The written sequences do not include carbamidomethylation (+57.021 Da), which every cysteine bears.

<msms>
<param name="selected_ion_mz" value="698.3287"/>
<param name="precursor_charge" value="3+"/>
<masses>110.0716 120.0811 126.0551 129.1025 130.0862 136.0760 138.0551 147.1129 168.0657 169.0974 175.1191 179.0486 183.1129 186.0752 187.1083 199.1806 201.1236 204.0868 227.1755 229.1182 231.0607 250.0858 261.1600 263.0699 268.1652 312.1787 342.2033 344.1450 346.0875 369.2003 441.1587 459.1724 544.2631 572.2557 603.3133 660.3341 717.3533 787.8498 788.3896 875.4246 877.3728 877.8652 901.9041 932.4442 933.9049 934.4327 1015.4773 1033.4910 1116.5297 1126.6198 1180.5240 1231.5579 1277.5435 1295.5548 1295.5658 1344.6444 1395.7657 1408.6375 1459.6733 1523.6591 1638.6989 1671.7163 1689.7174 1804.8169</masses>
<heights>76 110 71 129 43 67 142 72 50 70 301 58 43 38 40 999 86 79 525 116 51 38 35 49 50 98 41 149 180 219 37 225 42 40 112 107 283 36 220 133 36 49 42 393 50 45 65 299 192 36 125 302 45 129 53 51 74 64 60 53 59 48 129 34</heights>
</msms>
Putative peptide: LLLDDDIDM(+15.99)TGSAGGPHGHR
P(correct): 0.99
Formula: C86H137N27O32S; Monoisotopic mass: 2091.9644 Da; Mass error: -0.0 ppm; Explained intensity: 79%; Protein match: Nuclear RNA export factor 1 (LOC118267405, A0A2H1V3Z6); Order not fixed by the main ion series: P16-H17
Peak labels: imm(H) = 110.0716; y1 = 175.1191; a2 = 199.1806; int. LD-CO = 201.1236; b2 = 227.1755; int. LD = 229.1182; int. DD = 231.0607; int. DM(+15.99) = 263.0699; y2 = 312.1787; int. LLD = 342.2033; int. LDD = 344.1450; int. DDD = 346.0875; y3 = 369.2003; int. LDDD = 459.1724; y5 = 603.3133; y6 = 660.3341; y7 = 717.3533; y8 = 788.3896; y9 = 875.4246; y17++ = 877.3728; y18-CH4SO++ = 901.9041; y10 = 932.4442; y18++ = 933.9049; y11-H2O = 1015.4773; y11 = 1033.4910; y12-CH4SO = 1116.5297; y12 = 1180.5240; y13-CH4SO = 1231.5579; y13-H2O = 1277.5435; y13 = 1295.5548; y14-CH4SO = 1344.6444; y14 = 1408.6375; y15-CH4SO = 1459.6733; y15 = 1523.6591; y16 = 1638.6989; y17-CH4SO = 1689.7174

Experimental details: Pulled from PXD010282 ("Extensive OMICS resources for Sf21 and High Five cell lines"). Organisms in this study: Spodoptera frugiperda and Trichoplusia ni. Sample details: strain: Sf21; material: cells; extract: tryptic peptides, high pH reversed-phase prefractionated; method: MaxQuant Andromeda peak list, HCD FTMS. Digestion protease: trypsin. The software merged each recognised isotope cluster into one peak at charge 1.